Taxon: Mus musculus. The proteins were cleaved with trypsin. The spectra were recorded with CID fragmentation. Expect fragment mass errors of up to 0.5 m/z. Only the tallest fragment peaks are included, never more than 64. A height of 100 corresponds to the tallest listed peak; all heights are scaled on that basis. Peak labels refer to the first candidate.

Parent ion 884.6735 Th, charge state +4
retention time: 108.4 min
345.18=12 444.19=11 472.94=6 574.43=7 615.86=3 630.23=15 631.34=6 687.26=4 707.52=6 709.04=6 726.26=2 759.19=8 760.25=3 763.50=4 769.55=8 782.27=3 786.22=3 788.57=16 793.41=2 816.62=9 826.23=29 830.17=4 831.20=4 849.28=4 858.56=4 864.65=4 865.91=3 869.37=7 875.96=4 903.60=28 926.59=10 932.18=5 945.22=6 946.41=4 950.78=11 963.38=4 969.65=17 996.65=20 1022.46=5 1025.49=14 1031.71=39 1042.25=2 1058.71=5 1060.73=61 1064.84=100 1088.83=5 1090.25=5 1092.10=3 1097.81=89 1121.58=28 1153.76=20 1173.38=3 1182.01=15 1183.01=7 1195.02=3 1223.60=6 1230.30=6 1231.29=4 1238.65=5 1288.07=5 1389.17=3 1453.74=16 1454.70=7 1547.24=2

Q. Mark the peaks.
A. 345.18 y3, 444.19 y4, 630.23 y5, 759.19 y6, 615.86 y11++, 865.91 y17++, 1195.02 y23++, 1223.60 y24++, 1064.84 y31+++, 849.28 b7, 793.41 b14++, 903.60 b16++, 996.65 b18++, 1060.73 b20++, 1153.76 b22++, 1182.01 b23++, 1238.65 b24++, 1389.17 b27++, 1453.74 b28++, 631.34 y5 isotope, 760.25 y6 isotope

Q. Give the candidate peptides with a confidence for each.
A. (+229.16)-GGAFEGTLQGPFGHGYGEGAGEGIDDAEWVVAR, probability 0.99

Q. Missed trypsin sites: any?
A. Missed sites: 0.

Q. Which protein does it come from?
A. EH domain-containing protein 3 (Ehd3, Q9QXY6), residues 411 to 443.